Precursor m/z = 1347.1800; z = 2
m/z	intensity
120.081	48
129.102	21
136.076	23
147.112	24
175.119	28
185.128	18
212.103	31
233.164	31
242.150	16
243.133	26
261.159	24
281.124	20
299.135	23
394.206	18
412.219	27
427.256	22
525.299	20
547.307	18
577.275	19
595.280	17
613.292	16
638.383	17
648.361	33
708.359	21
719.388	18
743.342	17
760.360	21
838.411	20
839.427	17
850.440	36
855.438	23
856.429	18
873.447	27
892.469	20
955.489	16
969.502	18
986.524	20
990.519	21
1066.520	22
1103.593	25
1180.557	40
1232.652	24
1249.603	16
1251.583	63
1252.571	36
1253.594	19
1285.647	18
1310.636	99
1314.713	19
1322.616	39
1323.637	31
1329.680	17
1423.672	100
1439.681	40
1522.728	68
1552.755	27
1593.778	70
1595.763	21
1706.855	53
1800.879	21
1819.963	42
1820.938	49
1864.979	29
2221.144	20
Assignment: FISNPNSIILAVTAANTDMATSEALK via the M+1 peak (high, 90%)
Mods: none
Chemical formula: C117H194N30O40S
Intensity explained: 56%
Order not shown by the fragments: F1-I2, S3-S7, T17-D18, S22-L25
Fragment matches:
  120.081 F immonium
  129.102 y1-H2O
  147.112 y1
  185.128 int(LA)
  212.103 int(NP)
  233.164 a2
  261.159 b2
  281.124 int(SNP-H2O)
  299.135 int(SNP)
  412.219 int(ISNP)
  525.299 int(PNSII)
  547.307 y5
  638.383 int(PNSIIL)
  648.361 y6
  719.388 y7
  743.342 b7-NH3
  760.360 b7
  850.440 y8
  855.438 b8-H2O
  856.429 b8-NH3
  873.447 b8
  969.502 b9-NH3
  986.524 b9
  1066.520 y10
  1180.557 y11
  1251.583 y12
  1322.616 y13
  1423.672 y14
  1522.728 y15
  1593.778 y16
  1706.855 y17
  1819.963 y18

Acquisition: Origin (species): Homo sapiens. Experimental condition: run type: fraction series; strain: HEK293; material: cells; dose: 250 µg peptide; fraction: 02. Digestion protease: trypsin. Fragment ions were generated by HCD.